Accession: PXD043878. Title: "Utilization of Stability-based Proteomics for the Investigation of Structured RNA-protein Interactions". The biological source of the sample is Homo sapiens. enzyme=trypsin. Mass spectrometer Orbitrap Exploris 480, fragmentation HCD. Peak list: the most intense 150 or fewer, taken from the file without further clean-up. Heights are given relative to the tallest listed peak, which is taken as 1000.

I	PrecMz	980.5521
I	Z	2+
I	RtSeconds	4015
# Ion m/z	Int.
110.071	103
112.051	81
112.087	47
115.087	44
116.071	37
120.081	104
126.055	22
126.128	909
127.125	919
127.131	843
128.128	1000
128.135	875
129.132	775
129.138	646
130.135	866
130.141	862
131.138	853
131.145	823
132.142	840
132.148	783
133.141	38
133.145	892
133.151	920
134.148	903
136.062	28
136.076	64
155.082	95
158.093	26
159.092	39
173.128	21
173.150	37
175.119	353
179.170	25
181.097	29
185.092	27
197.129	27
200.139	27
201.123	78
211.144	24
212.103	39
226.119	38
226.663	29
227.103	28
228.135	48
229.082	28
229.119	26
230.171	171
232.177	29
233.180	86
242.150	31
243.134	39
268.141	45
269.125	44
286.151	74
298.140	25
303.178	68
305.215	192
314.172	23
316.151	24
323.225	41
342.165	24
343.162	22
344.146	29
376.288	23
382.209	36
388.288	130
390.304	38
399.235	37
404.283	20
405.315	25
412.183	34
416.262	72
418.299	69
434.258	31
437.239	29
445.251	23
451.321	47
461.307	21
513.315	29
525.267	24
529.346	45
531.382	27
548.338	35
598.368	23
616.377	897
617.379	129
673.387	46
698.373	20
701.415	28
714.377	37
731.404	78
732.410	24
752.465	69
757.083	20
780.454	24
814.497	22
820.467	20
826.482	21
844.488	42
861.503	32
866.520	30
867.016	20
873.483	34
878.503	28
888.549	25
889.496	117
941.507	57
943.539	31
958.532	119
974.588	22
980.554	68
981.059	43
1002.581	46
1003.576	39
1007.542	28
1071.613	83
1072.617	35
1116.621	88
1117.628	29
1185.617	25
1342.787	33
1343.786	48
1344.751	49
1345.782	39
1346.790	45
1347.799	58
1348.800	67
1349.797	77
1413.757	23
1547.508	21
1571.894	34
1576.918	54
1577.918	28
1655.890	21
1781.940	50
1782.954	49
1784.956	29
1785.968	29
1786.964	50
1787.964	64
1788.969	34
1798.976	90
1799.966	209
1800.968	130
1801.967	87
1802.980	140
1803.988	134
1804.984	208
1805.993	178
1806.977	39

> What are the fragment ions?
175.119 (y_1 +R); 303.178 (y_2 +Q); 416.262 (y_3 +I); 529.346 (y_4 +I); 616.377 (y_5 +S); 731.404 (y_6 +D); 844.488 (y_7 +I); 958.532 (y_8 +N); 1071.613 (y_9 +L); 752.465 (y_10^2 +K[TMTpro]); 866.520 (y_12^2 +LD); 229.082 (b_2 +[Acetyl]-AD); 342.165 (b_3 +L); 889.496 (b_5 +DK[TMTpro]); 1002.581 (b_6 +L); 1116.621 (b_7 +N); 158.093 (y_1-NH3); 286.151 (y_2-NH3); 399.235 (y_3-NH3); 598.368 (y_5-H2O); 714.377 (y_6-NH3); 826.482 (y_7-H2O); 941.507 (y_8-NH3); 1413.757 (b_10-H2O); 820.467 (b_12-H2O^2); 314.172 (a_3); 861.503 (a_5); 974.588 (a_6); 980.554 (p^2); 298.140 (int(IDS-H2O)); 316.151 (int(IDS)); 343.162 (int(NID)); 344.146 (int(DLD)); 112.087 (R-NH3 immonium); 305.215 (tag ion); 126.128 (tag reporter); 127.125 (tag reporter); 127.131 (tag reporter); 128.128 (tag reporter); 128.135 (tag reporter); 129.132 (tag reporter); 129.138 (tag reporter); 130.135 (tag reporter); 130.141 (tag reporter); 131.138 (tag reporter); 131.145 (tag reporter); 132.142 (tag reporter); 132.148 (tag reporter); 133.141 (tag reporter); 133.145 (tag reporter); 133.151 (tag reporter); 134.148 (tag reporter); 617.379 (y_5 iso1); 732.410 (y_6 iso1); 867.016 (y_12^2 iso1); 981.059 (p^2 iso1); 1003.576 (b_6 iso1); 1072.617 (y_9 iso1); 1117.628 (b_7 iso1)

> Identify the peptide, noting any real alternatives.
1. [Acetyl]-ADLDK[TMTpro]LNIDSIIQR	99%

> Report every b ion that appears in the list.
b2, b3, b5, b6 and b7.